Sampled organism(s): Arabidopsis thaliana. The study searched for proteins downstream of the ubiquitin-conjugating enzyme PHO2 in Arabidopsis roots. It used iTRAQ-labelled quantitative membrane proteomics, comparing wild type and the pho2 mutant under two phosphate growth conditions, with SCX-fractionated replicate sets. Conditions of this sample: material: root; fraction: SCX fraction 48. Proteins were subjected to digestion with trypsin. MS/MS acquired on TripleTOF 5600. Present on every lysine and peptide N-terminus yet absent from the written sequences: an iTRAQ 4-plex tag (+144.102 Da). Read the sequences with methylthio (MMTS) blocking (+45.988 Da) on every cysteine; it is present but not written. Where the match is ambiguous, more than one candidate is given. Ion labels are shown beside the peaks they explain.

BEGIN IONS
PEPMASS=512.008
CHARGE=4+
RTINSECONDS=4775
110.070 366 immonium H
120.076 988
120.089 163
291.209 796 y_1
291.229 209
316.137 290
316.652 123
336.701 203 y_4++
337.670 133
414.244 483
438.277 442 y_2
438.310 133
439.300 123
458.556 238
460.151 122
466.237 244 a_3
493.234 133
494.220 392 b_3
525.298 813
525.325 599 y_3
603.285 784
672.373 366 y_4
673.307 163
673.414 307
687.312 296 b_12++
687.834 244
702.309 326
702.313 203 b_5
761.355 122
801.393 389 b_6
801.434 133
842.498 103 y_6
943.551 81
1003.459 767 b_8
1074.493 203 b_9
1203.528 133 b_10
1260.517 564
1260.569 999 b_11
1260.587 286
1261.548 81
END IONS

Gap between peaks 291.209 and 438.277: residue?
The spacing of 147.068 matches phenylalanine (F), whose residue mass is 147.068.

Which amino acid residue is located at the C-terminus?
K (lysine).

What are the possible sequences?
SLCHAVSDAEGIFSFK (confidence 0.99)

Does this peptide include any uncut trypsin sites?
The peptide contains none.

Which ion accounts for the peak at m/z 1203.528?
The ion b_10 gives the peak at m/z 1203.528; it corresponds to the first 10 residues (SLCHAVSDAE), charge 1+.

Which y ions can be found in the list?
y1, y2, y3, y4 and y6.

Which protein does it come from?
(thale cress) hypothetical protein (AT9943_LOCUS14298, A0A7G2EWY5), residues 303 to 318; number of other genes with the same peptide: 6.